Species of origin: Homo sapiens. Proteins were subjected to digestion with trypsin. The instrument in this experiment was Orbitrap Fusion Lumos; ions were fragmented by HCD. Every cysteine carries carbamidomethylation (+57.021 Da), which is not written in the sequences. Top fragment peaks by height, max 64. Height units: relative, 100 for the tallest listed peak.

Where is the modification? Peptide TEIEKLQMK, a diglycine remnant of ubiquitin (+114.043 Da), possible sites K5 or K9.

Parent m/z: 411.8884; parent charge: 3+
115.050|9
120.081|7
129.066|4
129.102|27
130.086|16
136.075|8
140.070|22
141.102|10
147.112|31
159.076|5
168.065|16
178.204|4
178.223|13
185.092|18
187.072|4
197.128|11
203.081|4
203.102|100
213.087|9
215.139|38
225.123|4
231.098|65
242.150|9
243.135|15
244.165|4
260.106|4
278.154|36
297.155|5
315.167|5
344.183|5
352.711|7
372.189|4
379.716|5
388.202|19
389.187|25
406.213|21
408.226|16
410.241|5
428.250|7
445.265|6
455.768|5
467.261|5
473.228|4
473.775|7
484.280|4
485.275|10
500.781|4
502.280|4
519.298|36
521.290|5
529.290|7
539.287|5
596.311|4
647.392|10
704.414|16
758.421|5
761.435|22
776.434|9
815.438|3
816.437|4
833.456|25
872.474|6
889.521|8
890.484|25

Putting the modification on K5 matches y_1 at 147.112, y_2 at 278.154 and y_4 at 519.298; putting it on K9 does not. Site = K5; peptide = TEIEK(gg)LQMK.

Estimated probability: 99%
Matched peaks: 129.102 is y_1-H2O; 130.086 is y_1-NH3; 147.112 is y_1; 203.102 is a_2; 213.087 is b_2-H2O; 215.139 is int EI-CO; 225.123 is int EI-H2O; 231.098 is b_2; 242.150 is int LQ; 243.135 is int EI; 260.106 is int QM; 278.154 is y_2; 344.183 is b_3; 372.189 is int EK(gg); 388.202 is y_3-H2O; 389.187 is y_3-NH3; 406.213 is y_3; 467.261 is int IEK(gg)-H2O; 473.228 is b_4; 485.275 is int IEK(gg); 502.280 is y_7^2+; 519.298 is y_4; 761.435 is y_5; 872.474 is y_6-H2O; 890.484 is y_6